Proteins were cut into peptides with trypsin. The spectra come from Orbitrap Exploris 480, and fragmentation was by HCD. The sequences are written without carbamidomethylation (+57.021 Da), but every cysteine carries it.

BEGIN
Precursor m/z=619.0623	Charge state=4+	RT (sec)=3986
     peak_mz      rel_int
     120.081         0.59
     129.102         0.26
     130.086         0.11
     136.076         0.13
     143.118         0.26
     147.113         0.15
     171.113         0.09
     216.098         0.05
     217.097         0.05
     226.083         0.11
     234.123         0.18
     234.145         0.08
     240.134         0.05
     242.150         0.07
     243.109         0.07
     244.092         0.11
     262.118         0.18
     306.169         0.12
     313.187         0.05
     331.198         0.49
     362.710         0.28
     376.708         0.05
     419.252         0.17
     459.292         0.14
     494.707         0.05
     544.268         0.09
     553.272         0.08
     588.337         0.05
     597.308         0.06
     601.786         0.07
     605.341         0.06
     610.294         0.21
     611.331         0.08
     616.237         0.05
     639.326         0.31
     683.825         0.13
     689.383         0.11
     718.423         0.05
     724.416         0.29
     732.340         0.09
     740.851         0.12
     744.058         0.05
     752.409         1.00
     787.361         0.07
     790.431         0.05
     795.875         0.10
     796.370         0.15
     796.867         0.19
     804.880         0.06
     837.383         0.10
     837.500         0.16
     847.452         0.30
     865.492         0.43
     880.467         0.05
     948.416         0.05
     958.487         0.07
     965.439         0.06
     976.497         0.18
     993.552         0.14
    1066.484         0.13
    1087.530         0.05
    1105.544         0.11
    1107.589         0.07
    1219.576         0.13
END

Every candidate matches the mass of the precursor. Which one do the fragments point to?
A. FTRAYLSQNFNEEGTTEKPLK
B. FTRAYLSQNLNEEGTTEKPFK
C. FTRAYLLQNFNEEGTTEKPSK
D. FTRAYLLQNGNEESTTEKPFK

C.

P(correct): 99%
Peak identities:
- 147.11: y1
- 234.15: y2
- 331.20: y3
- 459.29: y4
- 588.34: y5
- 689.38: y6
- 790.43: y7
- 847.45: y8
- 976.50: y9
- 1105.54: y10
- 553.27: y10 2+
- 1219.58: y11
- 610.29: y11 2+
- 683.83: y12 2+
- 740.85: y13 2+
- 804.88: y14 2+
- 639.33: b5
- 752.41: b6
- 376.71: b6 2+
- 865.49: b7
- 993.55: b8
- 1107.59: b9
- 129.10: y1-H2O
- 130.09: y1-NH3
- 313.19: y3-H2O
- 958.49: y9-H2O
- 1087.53: y10-H2O
- 544.27: y10-H2O 2+
- 601.79: y11-NH3 2+
- 732.34: y13-NH3 2+
- 795.88: y14-H2O 2+
- 796.37: y14-NH3 2+
- 611.33: a5
- 724.42: a6
- 837.50: a7
- 216.10: internal-NE-CO
- 226.08: internal-NE-H2O
- 234.12: internal-NF-CO
- 242.15: internal-LQ
- 243.11: internal-QN
- 244.09: internal-NE
- 262.12: internal-NF
- 120.08: immonium F
- 136.08: immonium Y
- 796.87: y14-NH3 2+ isotope